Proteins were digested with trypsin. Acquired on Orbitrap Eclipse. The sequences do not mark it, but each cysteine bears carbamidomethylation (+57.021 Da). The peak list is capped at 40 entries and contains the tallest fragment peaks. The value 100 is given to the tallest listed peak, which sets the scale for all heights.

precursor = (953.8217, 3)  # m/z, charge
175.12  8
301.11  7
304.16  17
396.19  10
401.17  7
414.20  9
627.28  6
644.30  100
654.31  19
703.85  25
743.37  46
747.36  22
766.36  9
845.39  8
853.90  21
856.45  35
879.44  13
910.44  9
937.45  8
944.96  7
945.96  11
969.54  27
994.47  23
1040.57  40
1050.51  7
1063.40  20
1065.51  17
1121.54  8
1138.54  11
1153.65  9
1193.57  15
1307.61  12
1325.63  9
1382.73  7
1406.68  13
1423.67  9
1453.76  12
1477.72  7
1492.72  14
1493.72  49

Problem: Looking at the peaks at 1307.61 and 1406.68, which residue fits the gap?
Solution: A residue mass of 99.07, that of valine (V), matches the observed gap of 99.07.

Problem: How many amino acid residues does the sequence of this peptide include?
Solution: It has 26 residues.

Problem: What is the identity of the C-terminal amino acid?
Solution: That is arginine (R).

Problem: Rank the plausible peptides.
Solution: RGFYGANLDAQNVANDIALLVPQDER
Estimated probability: 0.99

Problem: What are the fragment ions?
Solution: 175.12 (y1); 301.11 (internal-AND); 304.16 (y2); 414.20 (internal-ANLD); 627.28 (y5-NH3); 644.30 (y5); 654.31 (b12++); 703.85 (b13++); 743.37 (y6); 766.36 (b7); 845.39 (b16-NH3++); 853.90 (b16++); 856.45 (y7); 879.44 (b8); 910.44 (b17++); 937.45 (b18-NH3++); 945.96 (b18++); 969.54 (y8); 994.47 (b9); 1040.57 (y9); 1065.51 (b10); 1153.65 (y10); 1193.57 (b11); 1307.61 (b12); 1382.73 (y12); 1406.68 (b13); 1453.76 (y13); 1477.72 (b14)